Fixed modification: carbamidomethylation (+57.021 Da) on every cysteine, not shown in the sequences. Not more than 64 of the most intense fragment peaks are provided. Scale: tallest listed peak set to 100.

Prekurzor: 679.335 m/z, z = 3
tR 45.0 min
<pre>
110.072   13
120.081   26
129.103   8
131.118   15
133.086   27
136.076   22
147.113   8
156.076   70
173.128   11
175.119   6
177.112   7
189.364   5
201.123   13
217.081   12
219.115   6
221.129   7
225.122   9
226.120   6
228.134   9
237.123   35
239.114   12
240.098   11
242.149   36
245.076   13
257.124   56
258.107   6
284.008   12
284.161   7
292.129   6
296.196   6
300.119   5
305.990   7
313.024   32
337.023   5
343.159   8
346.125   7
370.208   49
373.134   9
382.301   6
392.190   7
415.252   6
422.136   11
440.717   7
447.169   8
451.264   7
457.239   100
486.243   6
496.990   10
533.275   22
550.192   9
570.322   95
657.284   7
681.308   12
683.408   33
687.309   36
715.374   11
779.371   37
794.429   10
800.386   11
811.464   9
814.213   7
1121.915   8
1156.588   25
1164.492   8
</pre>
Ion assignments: y1 +H at 156.08, y2 +T at 257.12, y4 +SL at 457.24, y5 +I at 570.32, y6 +L at 683.41, y7 +Q at 811.46, y10 +TDE at 1156.59, b2 +LQ at 242.15, b3 +Q at 370.21, b4 +Y at 533.28, b6 +M(ox)V at 779.37, y2-H2O at 239.11, b2-NH3 at 225.12, b6-CH4SO at 715.37, VT-CO internal at 173.13, VT internal at 201.12, TD internal at 217.08, EQ-H2O internal at 240.10, DE internal at 245.08, EQ internal at 258.11, QY internal at 292.13, TDE internal at 346.13, DEQ internal at 373.13, ISLT internal at 415.25, TTDE internal at 447.17, imm H at 110.07, imm Y at 136.08
Plausible peptides: {"LQQYM(ox)VTTDEQLISLTH": "99%"}
Mods: oxidation on M5; Monoisotopic mass: 2034.9932 Da; Explained intensity: 63%; Bonds covered: 11 of 16; From protein: Spindle and centriole-associated protein 1 (SPICE1, Q8N0Z3); Residues the ladder does not order: L1-Q2, M5-V6, T8-E10, S14-L15

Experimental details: Organism of origin: Homo sapiens. These are HCD spectra.